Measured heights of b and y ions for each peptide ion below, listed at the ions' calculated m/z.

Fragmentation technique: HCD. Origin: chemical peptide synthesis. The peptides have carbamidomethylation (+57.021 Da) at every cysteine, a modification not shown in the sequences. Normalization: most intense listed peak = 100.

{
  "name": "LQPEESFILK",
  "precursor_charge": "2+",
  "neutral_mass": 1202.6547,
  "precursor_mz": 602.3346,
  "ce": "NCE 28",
  "peakList": [[147.113, 1, "y1"], [242.150, 33, "b2"], [260.197, 1, "y2"], [373.281, 1, "y3"], [481.763, 50, "y8++"], [520.349, 1, "y4"], [545.793, 1, "y9++"], [607.381, 2, "y5"], [736.424, 4, "y6"], [865.467, 3, "y7"], [962.519, 100, "y8"]]
}

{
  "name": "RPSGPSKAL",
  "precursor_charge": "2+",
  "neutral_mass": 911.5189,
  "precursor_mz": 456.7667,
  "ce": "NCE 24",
  "peakList": [[132.102, 9, "y1"], [203.139, 33, "y2"], [254.161, 7, "b2"], [331.234, 5, "y3"], [355.701, 36, "b7++"], [391.219, 100, "b8++"], [582.299, 39, "b6"], [710.394, 60, "b7"], [756.425, 9, "y8"]]
}

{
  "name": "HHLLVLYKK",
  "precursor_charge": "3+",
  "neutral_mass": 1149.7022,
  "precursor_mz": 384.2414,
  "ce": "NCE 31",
  "peakList": [[147.113, 32, "y1"], [194.608, 2, "b3++"], [251.150, 21, "b4++"], [275.125, 100, "b2"], [275.208, 51, "y2"], [276.181, 7, "y4++"], [388.209, 90, "b3"], [438.271, 49, "y3"], [501.293, 69, "b4"], [551.355, 56, "y4"], [600.362, 25, "b5"], [650.424, 22, "y5"], [713.446, 2, "b6"], [763.508, 2, "y6"]]
}

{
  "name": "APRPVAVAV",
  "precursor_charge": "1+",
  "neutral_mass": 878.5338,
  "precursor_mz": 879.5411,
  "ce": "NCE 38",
  "peakList": [[169.097, 15, "b2"], [189.123, 6, "y2"], [325.198, 100, "b3"], [555.350, 12, "y6"], [592.357, 14, "b6"], [691.425, 11, "b7"], [711.451, 22, "y7"], [762.462, 7, "b8"], [808.504, 8, "y8"]]
}

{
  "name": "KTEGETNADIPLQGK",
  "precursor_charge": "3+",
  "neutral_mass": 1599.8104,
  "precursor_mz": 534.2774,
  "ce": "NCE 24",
  "peakList": [[147.113, 8, "y1"], [204.134, 5, "y2"], [271.668, 26, "y5++"], [359.193, 4, "b3"], [380.677, 4, "b7++"], [416.196, 6, "b8++"], [473.709, 17, "b9++"], [530.251, 22, "b10++"], [542.330, 100, "y5"], [545.257, 8, "b5"], [635.320, 6, "b12++"], [646.304, 10, "b6"], [655.414, 10, "y6"], [760.347, 11, "b7"], [770.441, 20, "y7"], [831.384, 5, "b8"], [946.411, 39, "b9"], [1059.495, 6, "b10"]]
}

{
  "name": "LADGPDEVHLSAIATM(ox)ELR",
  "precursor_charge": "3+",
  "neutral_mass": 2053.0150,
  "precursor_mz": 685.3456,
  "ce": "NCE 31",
  "peakList": [[175.119, 59, "y1"], [185.128, 100, "b2"], [288.203, 25, "y2"], [300.155, 26, "b3"], [417.246, 14, "y3"], [629.335, 20, "y11++"], [665.329, 27, "y5"], [736.366, 40, "y6"], [849.430, 46, "y15++"], [849.450, 46, "y7"], [877.941, 57, "y16++"], [920.487, 27, "y8"], [935.454, 55, "y17++"], [970.973, 34, "y18++"], [1007.519, 72, "y9"], [1120.603, 29, "y10"], [1205.580, 16, "b12"], [1257.662, 34, "y11"]]
}